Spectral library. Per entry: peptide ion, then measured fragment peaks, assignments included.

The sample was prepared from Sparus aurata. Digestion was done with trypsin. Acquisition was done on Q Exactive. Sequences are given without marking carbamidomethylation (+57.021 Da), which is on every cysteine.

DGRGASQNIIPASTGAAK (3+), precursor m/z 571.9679
MZ=129.102 h=14 id=y1-H2O+
MZ=130.086 h=7 id=y1-NH3+
MZ=132.706 h=5
MZ=136.003 h=5
MZ=144.407 h=7
MZ=146.822 h=6
MZ=147.112 h=8 id=y1+
MZ=159.113 h=12
MZ=163.386 h=5
MZ=175.119 h=9
MZ=185.871 h=5
MZ=187.107 h=11
MZ=195.087 h=6
MZ=196.552 h=6
MZ=201.123 h=10 id=y2-NH3+
MZ=220.496 h=5
MZ=240.643 h=5
MZ=283.031 h=9
MZ=286.175 h=11
MZ=336.656 h=7 id=b7++
MZ=346.208 h=13 id=y4+
MZ=393.677 h=8 id=b8++
MZ=485.236 h=7 id=internal PASTGA
MZ=534.288 h=16 id=y6+
MZ=544.248 h=9 id=b6+
MZ=574.278 h=6
MZ=605.321 h=8 id=y7+
MZ=672.303 h=18 id=b7+
MZ=674.359 h=6
MZ=702.376 h=100 id=y8+
MZ=758.351 h=10 id=a8+
MZ=759.395 h=16
MZ=786.223 h=7
MZ=786.345 h=82 id=b8+
MZ=795.011 h=7
MZ=815.459 h=14 id=y9+
MZ=871.433 h=32 id=a9+
MZ=899.433 h=29 id=b9+
MZ=907.240 h=7
MZ=979.759 h=7
MZ=1438.443 h=7
MZ=1479.893 h=8
Probability correct: 0.99